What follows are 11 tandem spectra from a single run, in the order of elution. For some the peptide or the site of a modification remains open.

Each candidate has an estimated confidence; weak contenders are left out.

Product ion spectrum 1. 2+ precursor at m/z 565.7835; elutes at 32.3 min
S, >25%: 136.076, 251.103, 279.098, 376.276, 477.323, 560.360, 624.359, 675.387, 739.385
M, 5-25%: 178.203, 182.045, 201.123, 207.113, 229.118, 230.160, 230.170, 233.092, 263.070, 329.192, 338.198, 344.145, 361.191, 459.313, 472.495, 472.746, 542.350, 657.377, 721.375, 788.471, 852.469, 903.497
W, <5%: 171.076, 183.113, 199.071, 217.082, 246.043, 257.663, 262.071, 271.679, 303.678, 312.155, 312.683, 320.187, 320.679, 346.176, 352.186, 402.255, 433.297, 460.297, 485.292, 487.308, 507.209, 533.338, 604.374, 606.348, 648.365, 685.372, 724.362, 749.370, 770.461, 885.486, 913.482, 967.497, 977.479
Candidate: YDIDM(+15.99)TK(+229.16) (99%)
Mods: oxidation on M5 and a TMT 6/10/11-plex tag on K7
Cleavages seen: 6 of 6
Protein: NADH dehydrogenase [ubiquinone] iron-sulfur protein 8, mitochondrial (Ndufs8, Q8K3J1)
Position in protein: 145-151
Precursor neutral mass: 1129.552 Da
Explained peaks: 136.08 imm. Y, 201.12 int(DI-CO), 229.12 int(DI), 230.17 intact tag, 251.10 a2, 263.07 int(DM(+15.99)), 279.10 b2, 344.15 int(DID), 361.19 y4-H2O^2+, 376.28 y1, 459.31 y2-H2O, 460.30 y2-NH3, 477.32 y2, 507.21 b4, 560.36 y3-CH4SO, 606.35 y3-H2O, 624.36 y3, 675.39 y4-CH4SO, 721.38 y4-H2O, 739.39 y4, 788.47 y5-CH4SO, 852.47 y5, 903.50 y6-CH4SO, 967.50 y6

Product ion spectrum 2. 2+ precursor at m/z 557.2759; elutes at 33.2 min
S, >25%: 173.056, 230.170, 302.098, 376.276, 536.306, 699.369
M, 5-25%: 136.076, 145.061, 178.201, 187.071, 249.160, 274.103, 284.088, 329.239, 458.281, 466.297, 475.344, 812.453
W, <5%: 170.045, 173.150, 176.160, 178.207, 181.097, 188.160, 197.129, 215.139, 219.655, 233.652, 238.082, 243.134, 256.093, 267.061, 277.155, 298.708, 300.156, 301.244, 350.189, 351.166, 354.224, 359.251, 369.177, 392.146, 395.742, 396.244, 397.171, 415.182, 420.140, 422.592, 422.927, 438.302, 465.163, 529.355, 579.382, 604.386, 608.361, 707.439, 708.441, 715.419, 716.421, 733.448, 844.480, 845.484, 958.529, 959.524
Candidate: DGEIYC(+57.02)K(+229.16) (60%); DGELYC(+57.02)K(+229.16) (35%)
Precursor neutral mass: 1112.537 Da
Explained peaks, assuming the first: 136.08 imm. Y, 145.06 a2, 173.06 b2, 187.07 int(GE), 215.14 int(EI-CO), 230.17 intact tag, 243.13 int(EI), 249.16 int(IY-CO), 274.10 a3, 277.16 int(IY), 284.09 b3-H2O, 300.16 int(GEI), 302.10 b3, 359.25 y1-NH3, 376.28 y1, 397.17 b4-H2O, 415.18 b4, 536.31 y2, 699.37 y3, 812.45 y4

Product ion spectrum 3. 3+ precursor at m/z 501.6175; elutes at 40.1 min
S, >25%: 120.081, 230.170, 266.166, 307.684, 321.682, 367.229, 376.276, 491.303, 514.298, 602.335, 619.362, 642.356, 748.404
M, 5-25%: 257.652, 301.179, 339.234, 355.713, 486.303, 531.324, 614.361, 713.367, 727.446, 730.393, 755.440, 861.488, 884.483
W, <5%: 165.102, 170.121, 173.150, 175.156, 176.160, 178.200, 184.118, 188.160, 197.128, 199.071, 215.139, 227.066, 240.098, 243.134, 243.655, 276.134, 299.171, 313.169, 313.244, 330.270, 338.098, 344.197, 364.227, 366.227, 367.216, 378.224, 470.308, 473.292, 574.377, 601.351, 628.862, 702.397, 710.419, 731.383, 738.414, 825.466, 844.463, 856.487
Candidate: (+229.16)-HFQLEQDK(+229.16) (99%)
Mods: a TMT 6/10/11-plex tag on the N-terminus and a TMT 6/10/11-plex tag on K8
Cleavages seen: 7 of 7
Protein: Fatty acid synthase (Fasn, P19096)
Position in protein: 1509-1516
Precursor neutral mass: 1501.831 Da
Explained peaks: 120.08 imm. F, 184.12 b1^2+, 215.14 int(LE-CO), 230.17 intact tag, 243.13 int(LE), 257.65 b2^2+, 276.13 int(FQ), 301.18 y3-H2O^2+, 313.17 b3-NH3^2+, 321.68 b3^2+, 339.23 a1, 367.23 b1, 376.28 y1, 378.22 b4^2+, 473.29 y2-H2O, 486.30 a2, 491.30 y2, 514.30 b2, 601.35 y3-H2O, 602.34 y3-NH3, 614.36 a3, 619.36 y3, 642.36 b3, 727.45 a4, 730.39 y4-H2O, 731.38 y4-NH3, 738.41 b4-NH3, 748.40 y4, 755.44 b4, 844.46 y5-NH3, 856.49 a5, 861.49 y5, 884.48 b5

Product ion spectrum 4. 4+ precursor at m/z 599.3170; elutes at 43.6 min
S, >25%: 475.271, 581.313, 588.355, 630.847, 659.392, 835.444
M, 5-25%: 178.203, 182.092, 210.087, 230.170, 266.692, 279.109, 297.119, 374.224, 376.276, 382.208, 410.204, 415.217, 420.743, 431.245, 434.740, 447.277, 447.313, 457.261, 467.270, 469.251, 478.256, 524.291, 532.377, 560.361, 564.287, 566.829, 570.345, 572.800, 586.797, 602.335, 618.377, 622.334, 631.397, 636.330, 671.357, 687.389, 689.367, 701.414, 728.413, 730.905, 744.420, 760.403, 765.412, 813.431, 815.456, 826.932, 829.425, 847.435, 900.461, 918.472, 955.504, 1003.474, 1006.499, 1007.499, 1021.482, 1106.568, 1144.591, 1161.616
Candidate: no confident match
Precursor neutral mass: 2393.239 Da

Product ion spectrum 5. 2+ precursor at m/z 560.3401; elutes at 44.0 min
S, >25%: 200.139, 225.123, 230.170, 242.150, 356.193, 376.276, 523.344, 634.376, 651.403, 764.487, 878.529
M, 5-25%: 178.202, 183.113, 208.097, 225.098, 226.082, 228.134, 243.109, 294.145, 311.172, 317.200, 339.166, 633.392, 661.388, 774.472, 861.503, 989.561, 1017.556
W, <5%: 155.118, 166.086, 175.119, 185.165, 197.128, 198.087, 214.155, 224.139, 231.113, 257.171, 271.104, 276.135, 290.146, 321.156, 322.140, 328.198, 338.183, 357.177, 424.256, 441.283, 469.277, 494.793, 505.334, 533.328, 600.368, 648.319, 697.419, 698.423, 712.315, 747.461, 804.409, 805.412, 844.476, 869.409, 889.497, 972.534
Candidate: LQNIQFK(+229.16) (99%)
Mods: a TMT 6/10/11-plex tag on K7
Cleavages seen: 5 of 6
Protein: Short-chain specific acyl-CoA dehydrogenase, mitochondrial (Acads, Q07417)
Position in protein: 307-313
Precursor neutral mass: 1118.666 Da
Explained peaks: 200.14 int(NI-CO), 214.16 a2, 224.14 b2-H2O, 225.12 b2-NH3, 228.13 int(NI), 230.17 intact tag, 242.15 b2, 243.11 int(QN), 276.14 int(QF), 328.20 a3, 338.18 b3-H2O, 339.17 b3-NH3, 356.19 b3, 376.28 y1, 441.28 a4, 469.28 b4, 505.33 y2-H2O, 523.34 y2, 633.39 y3-H2O, 634.38 y3-NH3, 651.40 y3, 747.46 y4-NH3, 764.49 y4, 861.50 y5-NH3, 878.53 y5, 989.56 y6-NH3

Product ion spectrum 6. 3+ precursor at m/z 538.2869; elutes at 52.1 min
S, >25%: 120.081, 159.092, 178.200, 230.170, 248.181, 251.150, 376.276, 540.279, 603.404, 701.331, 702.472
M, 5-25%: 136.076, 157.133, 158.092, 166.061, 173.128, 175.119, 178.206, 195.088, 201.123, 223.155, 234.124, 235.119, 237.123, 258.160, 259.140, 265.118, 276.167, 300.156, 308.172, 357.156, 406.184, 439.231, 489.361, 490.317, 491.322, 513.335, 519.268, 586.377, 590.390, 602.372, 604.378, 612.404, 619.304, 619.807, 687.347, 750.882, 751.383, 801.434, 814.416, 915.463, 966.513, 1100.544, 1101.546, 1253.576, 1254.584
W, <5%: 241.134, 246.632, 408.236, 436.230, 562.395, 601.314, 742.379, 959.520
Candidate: IADLGNAC(+57.02)WVHK(+229.16) (50%); another sequence or form (50%)
Precursor neutral mass: 1611.839 Da
Explained peaks: 157.13 a2, 159.09 imm. W, 230.17 intact tag, 300.16 b3, 376.28 y1, 513.34 y2, 612.40 y3

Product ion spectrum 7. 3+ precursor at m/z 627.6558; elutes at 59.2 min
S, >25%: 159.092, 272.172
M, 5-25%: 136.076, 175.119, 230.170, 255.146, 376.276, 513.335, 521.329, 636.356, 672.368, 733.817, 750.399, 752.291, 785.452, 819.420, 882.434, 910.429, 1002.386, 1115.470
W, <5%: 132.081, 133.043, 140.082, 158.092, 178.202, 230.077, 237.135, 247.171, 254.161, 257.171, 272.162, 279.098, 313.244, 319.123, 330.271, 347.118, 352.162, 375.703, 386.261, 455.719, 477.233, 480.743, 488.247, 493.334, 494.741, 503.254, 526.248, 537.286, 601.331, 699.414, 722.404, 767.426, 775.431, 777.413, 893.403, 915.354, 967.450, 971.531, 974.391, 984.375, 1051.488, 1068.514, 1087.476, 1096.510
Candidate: K(+229.16)YDNC(+57.02)WLALTDPR (90%); (+229.16)-KYDNC(+57.02)WLALTDPR (5%)
Mods: a TMT 6/10/11-plex tag on K1 and carbamidomethylation on C5
Cleavages seen: 10 of 12
Protein: Phosphoenolpyruvate carboxykinase, cytosolic [GTP] (Pck1, Q9Z2V4)
Position in protein: 71-83
Precursor neutral mass: 1879.946 Da
Explained peaks, assuming the first: 133.04 imm. C(cam), 136.08 imm. Y, 158.09 y1-NH3, 159.09 imm. W, 175.12 y1, 230.08 int(DN), 230.17 intact tag, 254.16 y2-H2O, 255.15 y2-NH3, 272.17 y2, 279.10 int(YD), 319.12 int(C(+57.02)W-CO), 330.27 a1, 347.12 int(C(+57.02)W), 375.70 b4^2+, 455.72 b5^2+, 488.25 y4, 493.33 a2, 521.33 b2, 601.33 y5, 636.36 b3, 672.37 y6, 722.40 a4, 750.40 b4, 785.45 y7, 882.43 a5, 893.40 b5-NH3, 910.43 b5, 971.53 y8, 1068.51 a6, 1096.51 b6

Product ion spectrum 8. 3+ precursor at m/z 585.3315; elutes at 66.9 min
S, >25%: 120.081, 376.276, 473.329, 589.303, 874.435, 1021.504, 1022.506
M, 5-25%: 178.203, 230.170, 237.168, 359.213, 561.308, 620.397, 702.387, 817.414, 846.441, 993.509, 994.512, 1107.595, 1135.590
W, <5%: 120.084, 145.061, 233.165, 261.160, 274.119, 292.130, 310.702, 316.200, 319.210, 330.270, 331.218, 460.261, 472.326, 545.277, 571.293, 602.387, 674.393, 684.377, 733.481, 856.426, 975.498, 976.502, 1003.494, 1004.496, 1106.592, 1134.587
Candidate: (+229.16)-ETEIN(+0.98)GFLFPK(+229.16) (99%)
Mods: a TMT 6/10/11-plex tag on the N-terminus, deamidation on N5 and a TMT 6/10/11-plex tag on K11
Cleavages seen: 10 of 10
Protein: Sterol 26-hydroxylase, mitochondrial (Cyp27a1, Q9DBG1)
Position in protein: 413-423
Precursor neutral mass: 1752.973 Da
Explained peaks: 120.08 imm. F, 230.17 intact tag, 233.17 int(FL-CO), 237.17 y2^2+, 261.16 int(FL), 310.70 y3^2+, 331.22 a1, 359.21 b1, 376.28 y1, 460.26 b2, 473.33 y2, 561.31 a3, 571.29 b3-H2O, 589.30 b3, 602.39 y3-H2O, 620.40 y3, 674.39 a4, 684.38 b4-H2O, 702.39 b4, 733.48 y4, 817.41 b5, 846.44 a6, 856.43 b6-H2O, 874.44 b6, 993.51 a7, 994.51 a7 iso1, 1003.49 b7-H2O, 1021.50 b7, 1106.59 a8, 1134.59 b8

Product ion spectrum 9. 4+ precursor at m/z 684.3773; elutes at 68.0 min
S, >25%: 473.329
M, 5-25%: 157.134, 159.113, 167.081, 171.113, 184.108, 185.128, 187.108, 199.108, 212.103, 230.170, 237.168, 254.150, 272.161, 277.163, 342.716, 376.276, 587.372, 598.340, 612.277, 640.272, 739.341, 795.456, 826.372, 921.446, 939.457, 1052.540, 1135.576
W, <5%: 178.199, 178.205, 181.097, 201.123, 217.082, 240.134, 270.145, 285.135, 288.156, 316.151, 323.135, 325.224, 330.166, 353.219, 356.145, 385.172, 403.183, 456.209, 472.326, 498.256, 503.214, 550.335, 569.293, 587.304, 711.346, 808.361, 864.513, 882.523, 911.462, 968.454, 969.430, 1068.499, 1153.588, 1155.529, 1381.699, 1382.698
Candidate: IASVTDIPEEFHVSLLTPTPNPK(+229.16) (90%)
Mods: a TMT 6/10/11-plex tag on K23
Cleavages seen: 8 of 22
Protein: Aldehyde oxidase 3 (Aox3, G3X982)
Position in protein: 1234-1256
Precursor neutral mass: 2733.480 Da
Explained peaks: 157.13 a2, 159.11 int(SV-CO), 171.11 int(TP-CO), 181.10 int(TP-H2O), 184.11 int(PN-CO), 185.13 b2, 187.11 int(SV), 199.11 int(TP), 201.12 int(VT), 212.10 int(PN), 217.08 int(TD), 230.17 intact tag, 237.17 y2^2+, 254.15 b3-H2O, 270.15 int(SVT-H2O), 272.16 b3, 285.14 int(FH), 288.16 int(SVT), 316.15 int(VTD), 330.17 int(TDI), 342.72 y4^2+, 353.22 b4-H2O, 356.15 int(PEE), 376.28 y1, 403.18 int(SVTD), 473.33 y2, 503.21 int(PEEF), 569.29 b6-H2O, 587.30 b6, 587.37 y3, 640.27 int(PEEFH), 739.34 int(PEEFHV), 864.51 y6-H2O, 882.52 y6

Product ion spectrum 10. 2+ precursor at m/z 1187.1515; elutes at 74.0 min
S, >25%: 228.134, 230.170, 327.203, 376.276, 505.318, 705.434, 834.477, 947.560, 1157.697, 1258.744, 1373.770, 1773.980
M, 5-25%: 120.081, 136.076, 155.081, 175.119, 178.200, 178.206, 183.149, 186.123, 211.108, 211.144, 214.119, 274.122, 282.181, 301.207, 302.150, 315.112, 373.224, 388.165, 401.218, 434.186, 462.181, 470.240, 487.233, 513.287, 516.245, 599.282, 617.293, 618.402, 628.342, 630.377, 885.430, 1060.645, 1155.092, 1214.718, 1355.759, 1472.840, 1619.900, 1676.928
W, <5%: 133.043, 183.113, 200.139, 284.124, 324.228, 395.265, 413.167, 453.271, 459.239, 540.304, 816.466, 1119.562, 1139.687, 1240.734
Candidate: LNVIC(+57.02)PGFVDTPILESIEK(+229.16) (99%)
Mods: carbamidomethylation on C5 and a TMT 6/10/11-plex tag on K19
Cleavages seen: 16 of 18
Protein: 15-hydroxyprostaglandin dehydrogenase [NAD(+)] (Hpgd, Q8VCC1)
Position in protein: 178-196
Precursor neutral mass: 2372.288 Da
Explained peaks: 120.08 imm. F, 133.04 imm. C(cam), 155.08 int(PG), 183.15 int(PI-CO), 186.12 int(NV-CO), 200.14 a2, 211.11 b2-NH3, 211.14 int(PI), 214.12 int(NV), 228.13 b2, 230.17 intact tag, 274.12 int(IC(+57.02)), 302.15 int(PGF), 315.11 int(C(+57.02)PG), 324.23 int(PIL), 327.20 b3, 376.28 y1, 401.22 int(PGFV), 453.27 int(PILE), 462.18 int(C(+57.02)PGF), 470.24 int(VIC(+57.02)P), 487.23 int(NVIC(+57.02)), 505.32 y2, 516.25 int(PGFVD), 540.30 int(PILES), 617.29 int(PGFVDT), 618.40 y3, 705.43 y4, 816.47 y5-H2O, 834.48 y5, 947.56 y6, 1060.65 y7, 1139.69 y8-H2O, 1157.70 y8, 1240.73 y9-H2O, 1258.74 y9, 1355.76 y10-H2O, 1373.77 y10, 1472.84 y11, 1619.90 y12, 1676.93 y13, 1773.98 y14

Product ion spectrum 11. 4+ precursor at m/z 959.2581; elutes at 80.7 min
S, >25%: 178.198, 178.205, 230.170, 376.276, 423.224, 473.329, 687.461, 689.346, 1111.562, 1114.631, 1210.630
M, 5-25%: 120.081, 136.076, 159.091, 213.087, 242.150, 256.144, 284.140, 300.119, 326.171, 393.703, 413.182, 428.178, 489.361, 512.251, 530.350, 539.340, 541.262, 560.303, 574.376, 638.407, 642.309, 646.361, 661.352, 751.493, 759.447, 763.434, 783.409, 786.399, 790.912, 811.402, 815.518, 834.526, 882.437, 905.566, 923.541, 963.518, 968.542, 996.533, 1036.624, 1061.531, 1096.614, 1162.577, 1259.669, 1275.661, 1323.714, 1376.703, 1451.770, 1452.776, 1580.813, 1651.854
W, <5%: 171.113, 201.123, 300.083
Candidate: (+229.16)-SGWEPPLDVLQEAPWEVEGLASVPSDQLTPK(+229.16) as its M+1 isotope (99%)
Mods: a TMT 6/10/11-plex tag on the N-terminus and a TMT 6/10/11-plex tag on K31
Cleavages seen: 16 of 30
Protein: Epidermal growth factor receptor kinase substrate 8-like protein 2 (Eps8l2, Q99K30)
Position in protein: 424-454
Precursor neutral mass: 3833.003 Da (M+1 peak)
Explained peaks: 159.09 imm. W, 171.11 int(GL), 230.17 intact tag, 242.15 int(LQ), 256.14 int(PW-CO), 284.14 int(PW), 300.12 int(PSD), 326.17 int(PLD), 376.28 y1, 413.18 int(WEP), 423.22 int(PPLD), 428.18 int(PSDQ), 473.33 y2, 512.25 int(PWEV), 541.26 int(PSDQL), 560.30 b3, 574.38 y3, 642.31 int(PSDQLT), 661.35 a4, 687.46 y4, 689.35 b4, 786.40 b5, 815.52 y5, 968.54 a7, 996.53 b7, 1096.61 y8-H2O, 1111.56 b8, 1114.63 y8, 1210.63 b9, 1323.71 b10, 1451.77 b11, 1452.78 b11 iso1, 1580.81 b12, 1651.85 b13

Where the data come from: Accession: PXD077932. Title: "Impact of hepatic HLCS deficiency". Organism of origin: Mus musculus. Experimental condition: run type: fraction series; material: liver; genotype: Hlcs floxed; time: 24 h fasted; tmt mix: eGFP-injected control and iCre-injected Hlcs liver knockout; fraction: 3. The peptides result from digestion with trypsin. Tandem mass spectra were obtained on Orbitrap Fusion Lumos by means of HCD fragmentation.